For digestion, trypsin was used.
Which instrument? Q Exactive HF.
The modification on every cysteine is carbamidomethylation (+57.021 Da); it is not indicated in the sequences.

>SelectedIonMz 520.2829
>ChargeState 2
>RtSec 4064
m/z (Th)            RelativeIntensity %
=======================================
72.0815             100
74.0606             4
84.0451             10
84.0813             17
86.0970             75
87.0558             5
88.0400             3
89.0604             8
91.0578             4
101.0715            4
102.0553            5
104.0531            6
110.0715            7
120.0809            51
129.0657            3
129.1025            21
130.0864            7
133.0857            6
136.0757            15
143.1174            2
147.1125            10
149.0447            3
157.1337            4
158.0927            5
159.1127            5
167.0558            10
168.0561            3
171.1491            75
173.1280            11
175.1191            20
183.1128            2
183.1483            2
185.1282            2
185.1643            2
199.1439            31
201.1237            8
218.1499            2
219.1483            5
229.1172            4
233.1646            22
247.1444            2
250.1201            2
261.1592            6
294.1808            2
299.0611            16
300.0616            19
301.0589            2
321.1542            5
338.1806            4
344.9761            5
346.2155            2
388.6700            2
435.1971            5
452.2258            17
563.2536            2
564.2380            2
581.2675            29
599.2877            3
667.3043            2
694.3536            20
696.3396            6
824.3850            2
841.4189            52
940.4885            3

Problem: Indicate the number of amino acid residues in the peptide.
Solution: 8 residues in total.

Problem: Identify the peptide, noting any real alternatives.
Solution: VVFIENYR 0.90; or VVFLENYR 0.05
Leucine and isoleucine cannot be told apart here.

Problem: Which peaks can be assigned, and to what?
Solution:
ion	m/z
y1	175.12
y2	338.18
y3	452.23
y4	581.27
y5	694.35
y6	841.42
y7	940.49
b2	199.14
b3	346.22
y1-NH3	158.09
y2-NH3	321.15
y3-NH3	435.20
y4-H2O	563.25
y4-NH3	564.24
a2	171.15
VF-CO internal	219.15
FI-CO internal	233.16
VF internal	247.14
FI internal	261.16
immonium V	72.08
immonium E-H2O	84.05
immonium L/I	86.10
immonium N	87.06
immonium E	102.06
immonium F	120.08
immonium Y	136.08

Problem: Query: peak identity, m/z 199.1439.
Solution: m/z 199.1439 corresponds to b2, i.e. the first 2 residues (VV), charge 1+.

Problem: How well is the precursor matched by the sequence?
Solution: Calculated m/z 520.2822 implies an error of +1.4 ppm.